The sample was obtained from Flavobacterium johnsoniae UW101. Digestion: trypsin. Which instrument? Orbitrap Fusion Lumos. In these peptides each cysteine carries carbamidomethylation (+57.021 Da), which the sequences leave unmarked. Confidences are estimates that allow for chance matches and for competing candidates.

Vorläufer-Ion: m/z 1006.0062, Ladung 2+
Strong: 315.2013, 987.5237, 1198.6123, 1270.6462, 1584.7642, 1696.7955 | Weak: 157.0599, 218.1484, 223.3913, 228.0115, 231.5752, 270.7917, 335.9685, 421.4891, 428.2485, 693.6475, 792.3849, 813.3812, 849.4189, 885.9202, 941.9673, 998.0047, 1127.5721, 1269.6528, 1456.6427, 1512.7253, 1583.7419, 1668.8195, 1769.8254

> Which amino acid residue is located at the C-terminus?
That is lysine (K).

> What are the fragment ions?
218.1484 = y2, 315.2013 = y3, 1127.5721 = y10, 1198.6123 = y11, 1269.6528 = y12, 1512.7253 = y14, 1583.7419 = y15, 792.3849 = y15++, 1769.8254 = y17, 941.9673 = y18++, 428.2485 = b4, 813.3812 = b15++, 1696.7955 = b16, 1668.8195 = a16, 1270.6462 = y12 isotope

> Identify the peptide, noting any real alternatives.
{"KIADANEAAAQREEQAPAK": 0.99}

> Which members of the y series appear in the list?
y2, y3, y10, y11, y12, y14, y15, y17 and y18.

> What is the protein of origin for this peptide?
Helicase HerA-like C-terminal domain-containing protein (Fjoh_0494, A5FMP5), residues 448 to 466.

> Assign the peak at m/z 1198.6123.
The peak at m/z 1198.6123 belongs to y11, i.e. the last 11 residues (AAQREEQAPAK), charge 1+.

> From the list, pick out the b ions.
b4, b15 and b16.